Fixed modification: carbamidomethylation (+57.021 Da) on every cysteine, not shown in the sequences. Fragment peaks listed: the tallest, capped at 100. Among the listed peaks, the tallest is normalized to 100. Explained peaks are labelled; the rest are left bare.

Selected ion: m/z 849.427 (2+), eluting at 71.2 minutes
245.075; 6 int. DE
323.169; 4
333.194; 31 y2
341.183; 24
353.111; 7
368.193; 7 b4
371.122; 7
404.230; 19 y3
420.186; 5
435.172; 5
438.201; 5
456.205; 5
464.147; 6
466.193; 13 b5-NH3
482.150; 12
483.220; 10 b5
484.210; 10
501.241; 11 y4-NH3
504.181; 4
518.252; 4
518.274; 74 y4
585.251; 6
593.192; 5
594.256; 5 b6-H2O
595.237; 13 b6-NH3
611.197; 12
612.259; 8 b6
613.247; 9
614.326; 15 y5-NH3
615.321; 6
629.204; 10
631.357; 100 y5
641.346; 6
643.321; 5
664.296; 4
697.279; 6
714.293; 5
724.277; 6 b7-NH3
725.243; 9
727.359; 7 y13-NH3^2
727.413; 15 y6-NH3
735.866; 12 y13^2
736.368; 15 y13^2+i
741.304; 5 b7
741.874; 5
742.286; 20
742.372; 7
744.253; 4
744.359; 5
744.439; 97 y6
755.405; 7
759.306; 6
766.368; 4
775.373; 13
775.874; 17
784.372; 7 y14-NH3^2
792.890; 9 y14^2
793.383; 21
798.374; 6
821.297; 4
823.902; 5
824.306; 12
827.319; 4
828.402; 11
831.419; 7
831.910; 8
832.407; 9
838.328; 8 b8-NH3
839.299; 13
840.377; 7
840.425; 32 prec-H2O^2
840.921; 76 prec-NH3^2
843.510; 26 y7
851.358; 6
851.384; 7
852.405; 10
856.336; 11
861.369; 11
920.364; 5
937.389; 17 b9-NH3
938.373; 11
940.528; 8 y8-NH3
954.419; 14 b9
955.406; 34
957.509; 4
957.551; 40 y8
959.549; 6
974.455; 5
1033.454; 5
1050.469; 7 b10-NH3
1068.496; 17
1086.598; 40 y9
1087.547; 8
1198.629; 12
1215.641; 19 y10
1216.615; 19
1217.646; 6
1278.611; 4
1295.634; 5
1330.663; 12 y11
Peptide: LNGT(-h2o)DEENVILNAWK (80%); or LNGTD(-h2o)EENVILNAWK (5%); or something unlisted (15%)
The doubt is over which residue is modified.
Measured neutral mass: 1696.839 Da

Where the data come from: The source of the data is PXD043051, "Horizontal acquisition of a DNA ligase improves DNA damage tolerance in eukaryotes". The sample was prepared from Adineta vaga. Digest: trypsin. Acquired on timsTOF Pro.